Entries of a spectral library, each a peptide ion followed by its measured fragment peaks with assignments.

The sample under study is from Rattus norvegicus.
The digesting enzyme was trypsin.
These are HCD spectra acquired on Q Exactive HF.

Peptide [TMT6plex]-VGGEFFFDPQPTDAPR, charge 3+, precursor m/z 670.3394
110.071	5	?
115.087	10	?
120.081	100	F immonium
136.076	6	?
175.119	5	y1
185.129	4	?
198.124	5	?
201.088	6	?
201.123	5	?
226.119	21	?
230.171	15	tag ion
255.146	4	y2-NH3
263.104	4	?
272.173	4	y2
304.306	6	?
319.108	6	?
328.673	5	y6²⁺
329.240	4	b1
343.211	14	y3
343.254	3	?
346.222	5	?
376.276	31	?
387.697	5	?
393.233	4	?
414.716	5	?
423.216	13	?
460.225	4	?
477.324	18	?
479.756	15	?
489.365	6	?
523.344	4	?
536.299	6	?
540.301	5	?
558.342	4	?
559.281	4	y5
572.323	19	b4
588.432	5	?
631.348	6	?
640.391	31	?
655.332	9	?
656.337	52	y6
691.428	19	?
694.385	5	?
703.344	5	?
719.394	27	b5
724.353	4	?
739.459	9	?
742.361	15	?
774.381	11	?
778.465	5	?
838.463	6	a6
845.422	33	?
866.468	15	b6
867.458	8	?
868.488	10	?
881.450	28	y8
939.542	6	?
958.508	21	?
959.493	8	?
990.470	9	?
1013.530	5	b7
1061.479	29	?
1071.584	4	?
1128.555	23	b8
Probability: 0.99

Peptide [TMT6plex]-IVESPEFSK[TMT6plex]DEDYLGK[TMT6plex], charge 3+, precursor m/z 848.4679
175.120	15	?
176.160	8	?
230.171	100	tag ion
301.207	10	?
304.310	15	?
315.260	25	a1
343.255	57	b1
376.277	17	y1
393.235	18	?
414.292	15	?
433.299	29	y2
442.322	27	b2
490.312	7	?
513.363	10	?
540.307	9	?
546.385	16	y3
571.367	35	b3
658.407	24	b4
709.448	64	y4
738.431	8	b9²⁺
738.941	9	?
749.425	12	?
795.945	35	b10²⁺
816.460	18	?
817.466	30	?
824.476	13	y5
827.450	7	?
830.459	12	y10²⁺
839.481	23	?
839.974	32	?
842.468	22	p-H2O³⁺
843.457	12	?
852.443	7	?
860.466	8	b11²⁺
879.520	17	?
884.498	13	b6
900.511	6	?
917.980	66	b12²⁺
943.507	20	y12²⁺
944.491	7	?
953.518	23	y6
987.020	26	y13²⁺
987.521	37	y13²⁺ M+1
999.513	10	b13²⁺
1051.547	17	y14²⁺
1056.060	7	b14²⁺
1056.562	12	b14²⁺ M+1
1057.041	6	?
1068.536	9	y7
1071.584	8	?
1101.071	34	y15²⁺
1157.615	16	?
1182.630	6	?
1183.658	13	?
1184.639	10	?
1185.624	8	?
1193.159	28	?
1193.647	70	?
1305.682	15	?
1468.735	6	?
1537.832	8	?
1538.854	12	?
1539.843	19	?
1541.804	12	?
Probability: 0.99

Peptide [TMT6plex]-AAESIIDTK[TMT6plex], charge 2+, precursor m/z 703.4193
110.072	20	?
136.075	6	?
159.092	8	?
173.150	5	?
175.119	21	?
176.160	5	?
217.191	17	?
230.170	67	tag ion
244.128	5	?
248.181	26	?
273.212	9	a1
301.210	10	b1
315.259	7	?
343.254	12	?
344.253	5	a2
372.244	5	b2
376.276	23	y1
414.291	5	?
433.297	5	?
458.282	8	?
473.328	7	?
477.324	29	y2
489.262	5	?
501.287	11	b3
508.260	6	?
588.324	8	b4
591.331	8	?
592.352	6	y3
614.364	5	?
620.331	5	?
645.340	6	?
670.878	5	?
671.389	100	?
675.375	5	?
680.707	12	?
681.043	20	?
681.378	68	?
681.713	43	?
688.395	5	y4-NH3
693.880	6	?
694.402	9	p-H2O²⁺
695.379	5	?
701.412	10	b5
705.423	15	y4
727.384	6	?
727.882	8	?
791.389	5	?
792.404	5	?
814.481	6	b6
905.546	5	y6
915.484	5	?
916.497	10	?
929.516	22	b7
942.502	13	?
943.504	15	?
976.008	5	?
991.465	6	?
1062.505	11	?
1175.587	6	?
1176.622	6	?
1246.620	6	?
1247.651	20	?
1248.667	25	?
1253.668	7	?
Probability: 0.99

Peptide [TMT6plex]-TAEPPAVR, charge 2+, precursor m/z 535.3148
100.248	3	?
110.072	7	?
112.088	6	R-NH3 immonium
115.087	3	?
116.071	5	?
133.061	4	?
158.093	7	y1-NH3
173.150	4	?
175.119	73	y1
175.156	4	?
176.159	7	?
188.160	4	?
217.014	20	?
217.049	9	?
217.082	4	?
217.108	5	?
217.200	5	?
217.226	16	?
217.247	18	?
217.267	7	?
230.170	37	tag ion
248.182	4	?
257.161	10	y2-NH3
266.151	6	int PPA
268.141	4	?
273.211	5	?
287.188	4	?
299.062	5	?
303.224	6	a1
304.302	10	?
314.681	14	?
321.464	4	?
331.220	20	b1
331.259	4	?
345.198	5	?
359.211	8	?
363.206	6	?
365.217	5	int PPAV
376.276	5	?
402.254	17	b2
417.562	4	?
479.301	7	?
482.253	29	?
502.825	6	?
503.301	13	a3
513.299	14	?
522.307	11	y5-NH3
526.308	15	p-H2O²⁺
530.298	7	?
531.298	100	b3
531.389	5	?
539.331	97	y5
582.344	6	?
628.351	11	b4
668.368	7	y6
711.415	5	?
739.416	13	y7
768.452	7	?
796.440	26	b6
840.458	12	?
895.499	17	b7
911.491	19	?
912.499	40	?
916.495	6	?
Probability: 0.99